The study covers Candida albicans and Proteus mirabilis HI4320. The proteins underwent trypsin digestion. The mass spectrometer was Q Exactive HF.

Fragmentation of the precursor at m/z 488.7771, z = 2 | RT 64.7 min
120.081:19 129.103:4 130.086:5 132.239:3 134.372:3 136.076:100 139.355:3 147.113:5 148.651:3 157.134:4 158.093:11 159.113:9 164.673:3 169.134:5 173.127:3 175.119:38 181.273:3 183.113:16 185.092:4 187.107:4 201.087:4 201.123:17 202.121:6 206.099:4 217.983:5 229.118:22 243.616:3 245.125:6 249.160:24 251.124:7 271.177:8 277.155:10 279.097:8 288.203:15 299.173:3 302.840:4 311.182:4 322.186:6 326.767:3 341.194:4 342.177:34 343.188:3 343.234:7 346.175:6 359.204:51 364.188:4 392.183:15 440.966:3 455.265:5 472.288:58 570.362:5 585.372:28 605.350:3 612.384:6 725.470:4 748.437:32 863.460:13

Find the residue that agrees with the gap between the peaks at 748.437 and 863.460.
A residue mass of 115.027, that of aspartate (D), matches the observed gap of 115.023.

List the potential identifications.
LDYIIPSR
Estimated probability: 0.99
Runners-up: -

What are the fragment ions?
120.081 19 ?
129.103 4 ?
130.086 5 ?
132.239 3 ?
134.372 3 ?
136.076 100 imm. Y
139.355 3 ?
147.113 5 ?
148.651 3 ?
157.134 4 ?
158.093 11 y1-NH3+
159.113 9 ?
164.673 3 ?
169.134 5 ?
173.127 3 ?
175.119 38 y1+
181.273 3 ?
183.113 16 ?
185.092 4 int. PS
187.107 4 ?
201.087 4 ?
201.123 17 a2+
202.121 6 ?
206.099 4 ?
217.983 5 ?
229.118 22 b2+
243.616 3 ?
245.125 6 y2-NH3+
249.160 24 int. YI-CO
251.124 7 ?
271.177 8 ?
277.155 10 int. YI
279.097 8 int. DY
288.203 15 ?
299.173 3 ?
302.840 4 ?
311.182 4 ?
322.186 6 ?
326.767 3 ?
341.194 4 y3-H2O+
342.177 34 y3-NH3+
343.188 3 ?
343.234 7 ?
346.175 6 ?
359.204 51 y3+
364.188 4 a3+
392.183 15 b3+
440.966 3 ?
455.265 5 y4-NH3+
472.288 58 y4+
570.362 5 ?
585.372 28 y5+
605.350 3 ?
612.384 6 ?
725.470 4 ?
748.437 32 y6+
863.460 13 y7+

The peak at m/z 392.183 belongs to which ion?
The peak at m/z 392.183 comes from b3+, that is, the first 3 residues (LDY), charge 1+.

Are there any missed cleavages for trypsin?
Zero.

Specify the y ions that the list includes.
y1, y3, y4, y5, y6 and y7.

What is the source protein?
Large ribosomal subunit assembly factor BipA (typA, B4EZC1, Proteus mirabilis), residues 439 to 446.